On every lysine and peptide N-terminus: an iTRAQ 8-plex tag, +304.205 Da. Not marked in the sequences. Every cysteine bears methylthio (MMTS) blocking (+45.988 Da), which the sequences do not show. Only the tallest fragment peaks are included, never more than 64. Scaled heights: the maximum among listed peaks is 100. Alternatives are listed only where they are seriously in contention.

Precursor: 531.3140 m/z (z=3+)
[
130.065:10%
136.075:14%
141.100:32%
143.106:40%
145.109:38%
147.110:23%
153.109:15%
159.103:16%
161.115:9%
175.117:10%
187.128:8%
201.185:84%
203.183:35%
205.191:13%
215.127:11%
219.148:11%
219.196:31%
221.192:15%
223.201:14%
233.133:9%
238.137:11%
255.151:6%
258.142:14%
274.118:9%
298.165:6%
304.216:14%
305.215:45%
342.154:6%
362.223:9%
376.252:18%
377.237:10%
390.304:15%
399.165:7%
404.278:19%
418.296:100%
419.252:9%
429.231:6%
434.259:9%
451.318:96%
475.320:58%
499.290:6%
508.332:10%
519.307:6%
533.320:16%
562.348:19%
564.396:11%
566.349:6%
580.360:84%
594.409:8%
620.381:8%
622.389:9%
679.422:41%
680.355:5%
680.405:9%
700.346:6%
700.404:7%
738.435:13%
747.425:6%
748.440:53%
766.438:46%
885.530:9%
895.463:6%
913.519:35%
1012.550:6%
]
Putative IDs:
1. IGFGSFVEK (confidence 98%)
Mods: only the fixed ones
Theoretical neutral mass: 1590.9231 Da
Precursor error: -1.8 ppm
Matched intensity: 45%
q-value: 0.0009
Stretches of unproven order: G4-S5
Peak identities: 305.215 [tag ion], 390.304 [a1], 418.296 [b1], 451.318 [y1], 475.320 [b2], 562.348 [y2-H2O], 580.360 [y2], 622.389 [b3], 679.422 [y3], 748.440 [b5-H2O], 766.438 [b5], 913.519 [b6]

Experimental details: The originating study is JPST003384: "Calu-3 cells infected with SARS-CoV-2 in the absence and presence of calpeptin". The sample originates from Homo sapiens. Sample conditions: strain: Calu-3; material: cells. The protease here was trypsin. Data acquired on TripleTOF 5600.